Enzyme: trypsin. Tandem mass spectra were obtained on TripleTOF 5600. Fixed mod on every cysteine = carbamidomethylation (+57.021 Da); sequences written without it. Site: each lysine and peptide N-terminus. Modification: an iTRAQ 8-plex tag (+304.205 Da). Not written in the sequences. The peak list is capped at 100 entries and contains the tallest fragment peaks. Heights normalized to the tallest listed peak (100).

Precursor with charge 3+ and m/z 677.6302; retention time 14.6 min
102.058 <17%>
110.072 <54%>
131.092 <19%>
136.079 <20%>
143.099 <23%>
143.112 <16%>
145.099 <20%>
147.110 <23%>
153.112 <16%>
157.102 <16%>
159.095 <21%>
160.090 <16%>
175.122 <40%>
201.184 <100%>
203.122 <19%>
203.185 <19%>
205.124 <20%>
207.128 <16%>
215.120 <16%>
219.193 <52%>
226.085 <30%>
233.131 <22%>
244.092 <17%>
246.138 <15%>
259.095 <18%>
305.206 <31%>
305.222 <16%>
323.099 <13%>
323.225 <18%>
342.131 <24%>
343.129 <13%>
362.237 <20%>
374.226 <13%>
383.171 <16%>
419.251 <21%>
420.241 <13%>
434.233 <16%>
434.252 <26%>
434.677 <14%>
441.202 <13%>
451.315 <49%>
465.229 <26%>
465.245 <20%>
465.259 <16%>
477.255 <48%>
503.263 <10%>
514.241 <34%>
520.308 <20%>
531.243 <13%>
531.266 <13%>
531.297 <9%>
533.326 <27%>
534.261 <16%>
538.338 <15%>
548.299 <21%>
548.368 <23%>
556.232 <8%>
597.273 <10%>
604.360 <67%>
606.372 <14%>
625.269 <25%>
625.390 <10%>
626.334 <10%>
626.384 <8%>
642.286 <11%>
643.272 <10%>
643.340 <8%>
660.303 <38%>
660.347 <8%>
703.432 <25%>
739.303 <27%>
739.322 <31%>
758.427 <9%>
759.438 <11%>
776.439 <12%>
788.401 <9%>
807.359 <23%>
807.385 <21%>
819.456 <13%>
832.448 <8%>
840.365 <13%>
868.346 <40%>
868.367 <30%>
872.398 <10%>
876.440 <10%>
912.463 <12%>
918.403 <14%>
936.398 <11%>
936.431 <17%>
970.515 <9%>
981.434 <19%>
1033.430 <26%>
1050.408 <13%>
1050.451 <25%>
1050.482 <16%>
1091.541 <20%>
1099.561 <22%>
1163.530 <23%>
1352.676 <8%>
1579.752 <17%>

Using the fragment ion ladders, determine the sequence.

The precursor at m/z 677.6302 with charge 3+ has a neutral mass of 2029.869 Da.

The y ions, taken from the C-terminus, build up from water plus a proton (19.018):
y1 175.122: +156.104 = R
y ion 531.266: +356.144 = unidentified residues
y ion 660.303: +129.037 = E
y ion 807.385: +147.082 = F
y ion 936.431: +129.046 = E
Subtract the last y ion from the whole peptide (MH+): 1094.45 = unidentified residues

b fragments, read from the N-terminus, starting with one proton (1.007):
b1 465.245: +464.238 = C(+57.02) with the terminal +304.21
b2 625.269: +160.024 = C(+57.02)
b3 739.322: +114.053 = N
b4 868.367: +129.045 = E
b5 981.434: +113.067 = L/I

Joining the ladders at b 981.434 and y 936.431: 114.02 = N

Combined: CCNELNEFE[356.144]R. These steps give only the mass of each gap. Mass does not tell L from I, so L stands for either.

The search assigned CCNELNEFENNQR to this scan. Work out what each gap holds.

NNQ weighs 356.144, for the gap of 356.144.
Calculated mass 2029.889 Da; observed 2029.869 Da.

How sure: secure, 99%
Peak labels: y1 +R (175.12) | y4 +NNQ (531.27) | y5 +E (660.30) | y6 +F (807.39) | y7 +E (936.43) | y8 +N (1050.45) | y9 +L (1163.53) | b1 +C (465.25) | b2 +C (625.27) | b3 +N (739.32) | b4 +E (868.37) | b5 +L (981.43) | y4-NH3 (514.24) | y5-H2O (642.29) | y5-NH3 (643.27) | y7-H2O (918.40) | y8-NH3 (1033.43) | a2 (597.27) | a4 (840.37)